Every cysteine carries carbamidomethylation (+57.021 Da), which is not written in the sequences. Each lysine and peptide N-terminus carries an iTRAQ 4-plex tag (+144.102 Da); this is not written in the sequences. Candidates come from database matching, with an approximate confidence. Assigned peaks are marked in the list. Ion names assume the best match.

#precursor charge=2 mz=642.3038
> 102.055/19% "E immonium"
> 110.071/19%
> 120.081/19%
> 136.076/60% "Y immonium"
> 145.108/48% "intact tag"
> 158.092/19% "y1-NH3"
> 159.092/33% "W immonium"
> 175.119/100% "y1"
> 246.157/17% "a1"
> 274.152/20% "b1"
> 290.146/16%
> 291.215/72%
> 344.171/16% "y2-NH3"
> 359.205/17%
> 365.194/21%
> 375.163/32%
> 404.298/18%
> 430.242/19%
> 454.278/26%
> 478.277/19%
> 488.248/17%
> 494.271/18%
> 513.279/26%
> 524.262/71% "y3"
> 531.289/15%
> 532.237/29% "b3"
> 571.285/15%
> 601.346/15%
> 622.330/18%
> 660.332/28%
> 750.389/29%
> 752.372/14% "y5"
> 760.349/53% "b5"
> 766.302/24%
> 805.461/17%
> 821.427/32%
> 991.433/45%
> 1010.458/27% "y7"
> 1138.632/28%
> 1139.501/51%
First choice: EEELDYWR [0.98]
Mods: only the fixed ones; Chemical formula: C55[13C]3H82N13[15N]O19; Theoretical neutral mass: 1282.5952 Da; Error: -1.6 ppm; Intensity explained: 45%; Bonds covered: 4 of 7; Species: Mus musculus

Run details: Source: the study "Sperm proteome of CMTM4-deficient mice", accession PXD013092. Organism of origin: Mus musculus. Digestion: trypsin. Acquisition instrument: Q Exactive.